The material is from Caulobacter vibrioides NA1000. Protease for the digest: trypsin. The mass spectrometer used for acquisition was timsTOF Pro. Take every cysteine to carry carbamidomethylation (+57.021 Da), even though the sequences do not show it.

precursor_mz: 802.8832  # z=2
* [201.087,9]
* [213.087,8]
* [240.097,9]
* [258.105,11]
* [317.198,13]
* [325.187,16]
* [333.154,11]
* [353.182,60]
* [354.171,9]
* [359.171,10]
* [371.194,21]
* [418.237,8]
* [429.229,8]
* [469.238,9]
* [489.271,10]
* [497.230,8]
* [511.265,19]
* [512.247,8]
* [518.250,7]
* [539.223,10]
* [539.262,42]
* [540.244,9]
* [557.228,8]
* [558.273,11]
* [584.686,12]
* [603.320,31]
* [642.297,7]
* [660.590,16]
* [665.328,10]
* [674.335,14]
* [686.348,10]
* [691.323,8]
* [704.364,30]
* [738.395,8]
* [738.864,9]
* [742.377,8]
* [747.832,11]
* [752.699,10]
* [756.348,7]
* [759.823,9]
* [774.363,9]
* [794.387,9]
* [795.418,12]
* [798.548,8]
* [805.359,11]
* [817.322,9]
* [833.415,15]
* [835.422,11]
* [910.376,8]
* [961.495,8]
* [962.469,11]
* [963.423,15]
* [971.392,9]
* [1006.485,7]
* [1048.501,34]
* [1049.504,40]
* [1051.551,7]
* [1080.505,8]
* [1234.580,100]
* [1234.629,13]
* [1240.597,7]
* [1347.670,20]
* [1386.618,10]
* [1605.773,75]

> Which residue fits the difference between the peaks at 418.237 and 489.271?
gap=71.034; residue=alanine (A); residue mass=71.037

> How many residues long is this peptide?
The peptide is 14 residues long.

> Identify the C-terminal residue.
Arginine, written R.

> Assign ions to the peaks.
mz,ion
317.20,y3 +AAR
418.24,y4 +T
489.27,y5 +A
603.32,y6 +N
704.36,y7 +T
833.42,y8 +E
1048.50,y10 +SQ
1234.58,y11 +W
1347.67,y12 +L
674.34,y12++
258.11,b2 +EQ
371.19,b3 +L
686.35,y7-H2O
665.33,y12-H2O++
240.10,b2-H2O
353.18,b3-H2O
354.17,b3-NH3
539.26,b4-H2O
540.24,b4-NH3
794.39,prec-NH3++
1049.50,y10 13C

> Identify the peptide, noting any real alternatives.
EQLWSQETNATAAR
ID confidence: 0.99

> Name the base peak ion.
The peak at m/z 1234.580 belongs to y11, i.e. the last 11 residues (WSQETNATAAR), charge 1+.

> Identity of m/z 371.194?
The peak at m/z 371.194 is the ion b3, which here means the first 3 residues (EQL), charge 1+.